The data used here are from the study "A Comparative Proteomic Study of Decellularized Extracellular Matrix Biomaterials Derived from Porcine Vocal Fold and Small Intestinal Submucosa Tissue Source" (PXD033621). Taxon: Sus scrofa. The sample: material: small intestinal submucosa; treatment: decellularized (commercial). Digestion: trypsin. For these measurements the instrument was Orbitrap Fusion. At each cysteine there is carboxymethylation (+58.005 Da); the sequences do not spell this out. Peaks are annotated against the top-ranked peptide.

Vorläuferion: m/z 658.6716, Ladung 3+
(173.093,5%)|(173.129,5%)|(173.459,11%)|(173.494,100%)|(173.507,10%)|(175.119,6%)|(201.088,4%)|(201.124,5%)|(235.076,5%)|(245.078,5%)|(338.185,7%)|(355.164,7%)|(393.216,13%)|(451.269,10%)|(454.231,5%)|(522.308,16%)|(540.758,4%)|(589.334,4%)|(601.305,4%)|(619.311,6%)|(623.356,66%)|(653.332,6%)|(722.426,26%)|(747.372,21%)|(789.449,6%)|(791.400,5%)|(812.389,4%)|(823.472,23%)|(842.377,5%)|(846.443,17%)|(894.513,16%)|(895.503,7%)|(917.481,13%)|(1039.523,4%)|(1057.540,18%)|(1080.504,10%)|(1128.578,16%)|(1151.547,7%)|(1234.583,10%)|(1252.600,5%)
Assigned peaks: 175.12 [y1], 338.19 [y2], 451.27 [y3], 522.31 [y4], 623.36 [y5], 722.43 [y6], 823.47 [y7], 894.51 [y8], 1057.54 [y9], 1128.58 [y10], 791.40 [y14++], 393.22 [b3], 619.31 [b5], 747.37 [b6], 846.44 [b7], 917.48 [b8], 1080.50 [b9], 540.76 [b9++], 1151.55 [b10], 1252.60 [b11], 1039.52 [y9-H2O], 601.31 [b5-H2O], 1234.58 [b11-H2O], 173.09 [internal-AT], 173.13 [internal-TV-CO], 201.12 [internal-TV], 235.08 [internal-AM[Dioxidation]], 355.16 [internal-PEQ], 454.23 [internal-PEQV]
Best candidate: KYTPEQVAM[Dioxidation]ATVTALYR
Confidence: 0.90
Mods: dioxidation on M9
Formula: C87H140N22O28S
Error: +0.1 ppm
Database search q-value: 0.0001
Precursor neutral mass: 1972.993 Da